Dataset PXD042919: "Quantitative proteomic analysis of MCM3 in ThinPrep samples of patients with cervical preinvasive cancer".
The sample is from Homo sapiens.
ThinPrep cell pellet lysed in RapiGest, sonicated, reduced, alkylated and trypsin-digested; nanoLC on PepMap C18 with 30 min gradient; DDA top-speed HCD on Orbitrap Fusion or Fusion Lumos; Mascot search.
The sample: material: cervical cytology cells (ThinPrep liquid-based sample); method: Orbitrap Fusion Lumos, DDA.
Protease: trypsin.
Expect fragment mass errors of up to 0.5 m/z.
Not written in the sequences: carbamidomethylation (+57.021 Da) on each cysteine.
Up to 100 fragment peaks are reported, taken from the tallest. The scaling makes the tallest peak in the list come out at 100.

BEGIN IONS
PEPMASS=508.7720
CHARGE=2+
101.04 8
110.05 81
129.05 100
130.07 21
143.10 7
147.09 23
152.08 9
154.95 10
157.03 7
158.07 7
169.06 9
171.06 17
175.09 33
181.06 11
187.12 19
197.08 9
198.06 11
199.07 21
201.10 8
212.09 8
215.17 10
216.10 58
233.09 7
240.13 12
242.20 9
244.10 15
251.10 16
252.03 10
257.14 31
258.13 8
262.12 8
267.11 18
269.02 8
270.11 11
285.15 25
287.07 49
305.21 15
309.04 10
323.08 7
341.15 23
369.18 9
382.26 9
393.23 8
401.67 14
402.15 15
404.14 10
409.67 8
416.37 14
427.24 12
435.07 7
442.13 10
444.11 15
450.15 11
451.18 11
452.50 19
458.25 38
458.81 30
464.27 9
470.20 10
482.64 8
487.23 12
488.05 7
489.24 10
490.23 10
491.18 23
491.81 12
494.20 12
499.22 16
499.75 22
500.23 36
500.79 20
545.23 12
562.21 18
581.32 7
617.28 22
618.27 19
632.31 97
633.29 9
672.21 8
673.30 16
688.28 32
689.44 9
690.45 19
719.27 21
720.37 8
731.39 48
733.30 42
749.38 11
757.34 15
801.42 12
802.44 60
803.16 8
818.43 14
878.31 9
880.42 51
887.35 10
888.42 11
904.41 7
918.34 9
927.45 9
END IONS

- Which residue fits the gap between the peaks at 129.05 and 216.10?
  The observed gap, 87.05, agrees with the residue mass of serine (S), 87.03.

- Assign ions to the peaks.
  147.09 [y1 +K]; 244.10 [y2 +P]; 402.15 [y4 +AS]; 489.24 [y5 +S]; 617.28 [y7 +GA]; 688.28 [y8 +A]; 801.42 [y9 +I]; 888.42 [y10 +S]; 129.05 [b2 +AG]; 216.10 [b3 +S]; 927.45 [y11-H2O]; 198.06 [b3-H2O]; 382.26 [b5-H2O]; 101.04 [a2]; 499.75 [parent-H2O 2+]; 689.44 [y8 13C]

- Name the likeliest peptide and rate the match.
  AGSIAGASASPK
Chance of being right: 0.99
Other possibilities: none close